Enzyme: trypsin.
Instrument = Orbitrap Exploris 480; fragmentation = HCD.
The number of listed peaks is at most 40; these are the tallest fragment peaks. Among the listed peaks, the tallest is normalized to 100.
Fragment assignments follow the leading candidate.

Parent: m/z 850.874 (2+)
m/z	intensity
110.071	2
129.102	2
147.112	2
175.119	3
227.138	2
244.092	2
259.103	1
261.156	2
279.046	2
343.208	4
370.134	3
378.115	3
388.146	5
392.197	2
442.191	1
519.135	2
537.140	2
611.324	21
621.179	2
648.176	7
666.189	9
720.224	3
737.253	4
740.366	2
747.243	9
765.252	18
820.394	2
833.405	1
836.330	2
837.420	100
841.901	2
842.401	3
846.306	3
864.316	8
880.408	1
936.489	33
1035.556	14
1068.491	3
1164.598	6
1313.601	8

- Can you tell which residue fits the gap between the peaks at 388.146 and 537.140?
  The observed gap, 148.994, agrees with the residue mass of cysteine (C) with methylthio (MMTS) blocking, 148.997.

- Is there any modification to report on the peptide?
  Yes, the following: methylthio (MMTS) blocking on C6.

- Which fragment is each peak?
  y1+ +R: 175.119
y3+ +PA: 343.208
y6+ +PGN: 611.324
y7+ +E: 740.366
y8+ +P: 837.420
y9+ +V: 936.489
y10+ +V: 1035.556
y11+ +E: 1164.598
y12+ +C(mmts): 1313.601
b4+: 259.103
b5+ +E: 388.146
b6+ +C(mmts): 537.140
b7+ +E: 666.189
b8+ +V: 765.252
b9+ +V: 864.316
y8-NH3+: 820.394
b5-H2O+: 370.134
b6-H2O+: 519.135
b7-H2O+: 648.176
b8-H2O+: 747.243
b9-H2O+: 846.306
a8+: 737.253
a9+: 836.330
int GGE: 244.092
int EC(mmts): 279.046
int C(mmts)EV: 378.115

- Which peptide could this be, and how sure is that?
  SGGGEC(mmts)EVVPEPGNPAR (0.99)

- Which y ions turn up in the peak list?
  y1, y3, y6, y7, y8, y9, y10, y11 and y12.

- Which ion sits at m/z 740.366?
  m/z 740.366 is labelled y7+, which refers to the last 7 residues (EPGNPAR), charge 1+.

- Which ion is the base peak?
  m/z 837.420, ion y8+, the last 8 residues (PEPGNPAR), charge 1+.

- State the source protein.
  Poly [ADP-ribose] polymerase (Parp14, F1LZ05), residues 37 to 53; it is shared, with other genes numbering 1.